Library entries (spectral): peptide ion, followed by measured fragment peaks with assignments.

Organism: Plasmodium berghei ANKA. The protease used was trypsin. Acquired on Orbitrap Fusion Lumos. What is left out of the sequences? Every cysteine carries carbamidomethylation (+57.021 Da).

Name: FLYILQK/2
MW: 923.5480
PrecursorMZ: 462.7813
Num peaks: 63
94.098 19
95.086 26
96.723 20
97.065 62
99.279 22
101.071 55 immonium Q
104.098 19
107.198 23
108.644 28
109.065 41
110.359 20
113.060 28
115.075 59
120.081 650 immonium F
122.583 23
123.081 94
136.076 92 immonium Y
139.076 28
139.981 28
143.600 29
147.113 49 y_1
153.092 29
155.071 40
155.107 31
167.056 123
167.071 36
169.086 124
183.103 40
199.098 36
199.181 95
223.064 80
223.095 213
233.166 526 a_2
242.151 97
249.161 73
255.147 41
257.162 58 y_2-H2O
258.146 100 y_2-NH3
261.161 96 b_2
263.126 446
269.140 33
275.172 64 y_2
277.156 139
286.574 37
299.062 47
334.877 36
346.995 92
355.237 43 int(ILQ)
359.030 999
365.809 44
388.257 167 y_3
390.240 93 int(LYI)
405.000 107
424.224 58 b_3
429.090 363
444.167 50
445.117 57
501.343 98 y_4
569.377 70
664.405 337 y_5
697.438 135
735.437 40
777.487 77 y_6
P(correct): 99%

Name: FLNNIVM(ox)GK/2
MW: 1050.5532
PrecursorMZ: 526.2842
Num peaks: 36
103.825 49
107.009 51
107.841 46
108.975 64
120.081 999 immonium F
122.183 58
126.759 71
127.163 72
129.102 75 y_1-H2O
130.086 70 y_1-NH3
136.076 86
137.248 61
146.252 65
147.113 90 y_1
149.194 71
156.777 65
186.124 106 y_2-H2O
193.277 67
196.748 70
204.135 121 y_2
228.135 93 int(LN)
229.093 152 int(NN)
233.166 807 a_2
245.236 76
258.565 82
261.160 177 b_2
336.171 89
351.171 215 y_3
407.105 81
450.240 363 y_4
499.324 97 y_5-CH4SO
538.859 84
563.323 123 y_5
711.384 88
727.413 232 y_7-CH4SO
791.409 480 y_7
P(correct): 99%

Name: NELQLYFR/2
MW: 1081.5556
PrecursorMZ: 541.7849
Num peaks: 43
104.589 22
115.991 29
120.081 47 immonium F
123.081 54
124.795 34
128.847 31
128.988 32
136.076 77 immonium Y
145.954 38
157.061 61
161.401 40
162.963 42
171.077 99
175.119 141 y_1
181.062 102
185.056 114
198.088 42
199.072 209
216.099 544 a_2
226.083 270 b_2-H2O
227.066 46 b_2-NH3
232.084 45
242.151 130 int(LQ)
243.859 46
244.094 755 b_2
295.132 67
298.141 54
305.162 87 y_2-NH3
322.189 264 y_2
340.152 65 b_3-NH3
341.159 188
357.179 206 b_3
424.121 62
468.226 92 y_3-NH3
485.186 61
485.252 356 y_3
598.337 661 y_4
690.409 70
708.387 70
709.372 232 y_5-NH3
726.396 946 y_5
839.480 999 y_6
978.506 436
P(correct): 99%

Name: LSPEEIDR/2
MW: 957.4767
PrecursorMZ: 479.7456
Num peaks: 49
99.112 17
102.055 16 immonium E
105.583 15
107.056 18
110.071 20
115.916 15
125.107 26
129.097 17
129.102 117
136.076 48
141.102 34
147.113 42
155.118 33
157.097 31
173.129 152 a_2
175.119 162 y_1
181.116 27
181.418 22
185.165 30
192.495 21
199.108 168 int(PE-CO)
201.124 151 b_2
227.103 176 int(PE)
229.751 26
242.651 26
247.962 38
258.146 27
289.047 28
290.148 37 y_2
305.969 62
356.148 42 int(PEE)
370.684 55 y_6-H2O²⁺
379.688 999 y_6²⁺
381.802 28
397.795 66
403.231 93 y_3
415.806 146
423.203 36 y_7²⁺
452.851 26
464.231 29
513.316 24
532.274 403 y_4
582.700 30
643.309 41 y_5-H2O
661.318 461 y_5
758.370 597 y_6
758.448 36
845.404 95 y_7
927.455 48
P(correct): 99%

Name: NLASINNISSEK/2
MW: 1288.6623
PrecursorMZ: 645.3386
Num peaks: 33
121.047 40
128.737 38
136.247 44
155.118 115
173.129 60
183.113 116
192.413 50
200.140 999 a_2
211.108 67 b_2-NH3
217.614 50
228.135 442 b_2
299.172 151 b_3
314.128 60
363.188 61 y_3
450.221 170 y_4
465.685 56
481.542 57
484.682 64
506.925 64
563.306 65 y_5
576.514 64
609.319 65
677.350 107 y_6
739.515 63
791.393 242 y_7
792.387 95
863.408 65
904.476 162 y_8
991.507 402 y_9
1020.231 65
1044.537 87 y_10-H2O
1045.515 60 y_10-NH3
1062.546 595 y_10
P(correct): 99%

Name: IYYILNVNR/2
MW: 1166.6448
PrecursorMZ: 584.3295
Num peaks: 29
109.397 132
119.090 132
123.840 165
127.252 135
136.076 553 immonium Y
148.158 144
151.754 163
161.589 184
167.502 145
178.226 718
180.373 179
239.326 183
249.161 632 a_2
260.305 190
277.156 671 b_2
392.130 196
423.565 225
430.802 217
437.126 206
444.021 203
502.275 248 y_4
515.676 216
615.362 414 y_5
728.444 359 y_6
779.389 203
786.990 209
891.509 999 y_7
939.489 258
987.759 256
P(correct): 99%